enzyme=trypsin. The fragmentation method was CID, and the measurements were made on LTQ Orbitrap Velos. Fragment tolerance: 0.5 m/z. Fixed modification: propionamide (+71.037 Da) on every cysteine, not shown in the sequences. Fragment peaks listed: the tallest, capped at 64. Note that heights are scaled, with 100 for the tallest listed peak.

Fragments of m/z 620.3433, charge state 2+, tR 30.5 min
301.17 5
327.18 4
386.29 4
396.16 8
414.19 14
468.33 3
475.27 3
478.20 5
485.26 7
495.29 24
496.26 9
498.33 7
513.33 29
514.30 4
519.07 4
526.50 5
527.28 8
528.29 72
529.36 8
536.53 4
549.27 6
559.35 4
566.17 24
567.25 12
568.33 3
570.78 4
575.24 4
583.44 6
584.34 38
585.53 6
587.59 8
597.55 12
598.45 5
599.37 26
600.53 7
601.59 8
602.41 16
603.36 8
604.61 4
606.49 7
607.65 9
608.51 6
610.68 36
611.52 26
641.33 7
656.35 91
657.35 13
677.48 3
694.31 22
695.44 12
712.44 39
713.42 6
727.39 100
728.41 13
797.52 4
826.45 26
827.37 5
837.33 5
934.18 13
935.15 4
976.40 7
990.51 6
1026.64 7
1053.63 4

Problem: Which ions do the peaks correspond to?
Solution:
ion	m/z
y6	528.29
y7 +A	599.37
y8 +G	656.35
y9 +A	727.39
y10 +V	826.45
y12 +NL	1053.63
y12++	527.28
b3 +SVN	301.17
b5 +LV	513.33
b6 +A	584.34
b7 +G	641.33
b8 +A	712.44
b4-H2O	396.16
b5-H2O	495.29
b8-H2O	694.31
a4	386.29
a5	485.26
b4 or y5-NH3	414.19
b5 13C	514.30
y6 13C	529.36
b6 13C	585.53
y7 13C	600.53
y8 13C	657.35
b8-H2O 13C	695.44
b8 13C	713.42
y9 13C	728.41
y10 13C	827.37

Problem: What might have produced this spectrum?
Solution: SVNLVAGAPGAGAR (0.99)

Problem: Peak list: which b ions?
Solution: b3, b5, b6, b7 and b8.

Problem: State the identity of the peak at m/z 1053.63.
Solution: Peak m/z 1053.63 -> y12: the last 12 residues (NLVAGAPGAGAR), charge 1+.

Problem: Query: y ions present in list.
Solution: y6, y7, y8, y9, y10 and y12.